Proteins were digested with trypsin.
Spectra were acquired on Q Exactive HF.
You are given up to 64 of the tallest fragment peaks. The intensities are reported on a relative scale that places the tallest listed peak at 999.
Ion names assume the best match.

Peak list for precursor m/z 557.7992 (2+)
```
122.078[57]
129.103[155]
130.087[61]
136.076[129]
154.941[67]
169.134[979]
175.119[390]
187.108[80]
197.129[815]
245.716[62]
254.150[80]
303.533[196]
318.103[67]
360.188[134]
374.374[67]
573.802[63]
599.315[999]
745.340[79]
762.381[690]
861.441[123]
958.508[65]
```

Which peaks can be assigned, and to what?
175.119 -> y1, 599.315 -> y5, 762.381 -> y6, 861.441 -> y7, 958.508 -> y8, 254.150 -> b3, 129.103 -> a2, 169.134 -> VP-CO internal, 197.129 -> VP internal, 136.076 -> immonium Y

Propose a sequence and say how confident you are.
GVPVYPTPER
How sure: confident, 99%

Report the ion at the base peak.
The peak at m/z 599.315 is y5: the last 5 residues (PTPER), charge 1+.

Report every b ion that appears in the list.
b3.